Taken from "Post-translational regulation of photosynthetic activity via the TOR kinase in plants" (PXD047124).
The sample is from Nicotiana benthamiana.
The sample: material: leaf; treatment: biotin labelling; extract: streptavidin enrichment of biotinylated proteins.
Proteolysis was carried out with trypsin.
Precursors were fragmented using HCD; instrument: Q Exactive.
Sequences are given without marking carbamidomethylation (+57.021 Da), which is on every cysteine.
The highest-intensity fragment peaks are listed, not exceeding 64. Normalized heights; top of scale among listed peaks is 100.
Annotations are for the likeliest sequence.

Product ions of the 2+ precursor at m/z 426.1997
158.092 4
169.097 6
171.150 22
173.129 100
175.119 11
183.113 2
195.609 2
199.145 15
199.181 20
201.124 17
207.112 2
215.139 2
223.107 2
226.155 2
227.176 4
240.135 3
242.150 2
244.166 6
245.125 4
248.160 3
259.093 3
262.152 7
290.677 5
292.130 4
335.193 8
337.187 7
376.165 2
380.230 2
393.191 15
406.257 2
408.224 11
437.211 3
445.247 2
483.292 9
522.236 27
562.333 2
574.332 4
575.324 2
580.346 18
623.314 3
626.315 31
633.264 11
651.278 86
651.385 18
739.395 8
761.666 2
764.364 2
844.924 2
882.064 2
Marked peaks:
175.119  y1
262.152  y2
393.191  y3
522.236  y4
651.278  y5
764.364  y6
201.124  b2
158.092  y1-NH3
245.125  y2-NH3
376.165  y3-NH3
633.264  y5-H2O
183.113  b2-H2O
173.129  a2
259.093  internal EE
Top hit: SLEEMSR - very high
Elemental formula: C33H58N10O14S | Monoisotopic mass: 850.3855 Da | Neutral mass: 850.385 Da